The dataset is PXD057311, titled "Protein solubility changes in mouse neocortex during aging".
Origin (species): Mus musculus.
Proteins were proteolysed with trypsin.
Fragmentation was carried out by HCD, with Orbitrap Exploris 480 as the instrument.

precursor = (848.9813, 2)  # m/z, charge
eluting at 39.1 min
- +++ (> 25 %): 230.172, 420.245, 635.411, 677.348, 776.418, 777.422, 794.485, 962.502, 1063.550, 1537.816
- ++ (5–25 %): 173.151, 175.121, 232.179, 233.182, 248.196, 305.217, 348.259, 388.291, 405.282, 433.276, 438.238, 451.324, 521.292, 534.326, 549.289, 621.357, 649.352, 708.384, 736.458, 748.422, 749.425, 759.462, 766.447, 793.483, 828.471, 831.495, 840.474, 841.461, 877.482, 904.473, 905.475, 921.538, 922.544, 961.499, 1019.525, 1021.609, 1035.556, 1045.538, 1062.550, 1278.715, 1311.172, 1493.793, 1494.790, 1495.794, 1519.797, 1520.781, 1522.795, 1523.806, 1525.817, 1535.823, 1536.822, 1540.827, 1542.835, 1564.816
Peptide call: [TMTpro]-DEQVQGTPSK[TMTpro]
Estimated probability: 99%
Could also be: nothing close
Theoretical neutral mass: 1695.9289 Da | Error: +11.3 ppm | Bonds covered: 8 of 9 | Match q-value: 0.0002 | Protein: Neuroendocrine convertase 1 (Pcsk1, P63239) | Taxon: Mus musculus | Observed mass: 1695.948 Da | Order not shown by the fragments: P8-S9
Marked peaks: 451.324 y1, 635.411 y3, 736.458 y4, 793.483 y5, 921.538 y6, 420.245 b1, 549.289 b2, 677.348 b3, 776.418 b4, 904.473 b5, 961.499 b6, 1062.550 b7, 521.292 a2, 649.352 a3, 748.422 a4, 305.217 whole tag, 777.422 b4 iso1, 905.475 b5 iso1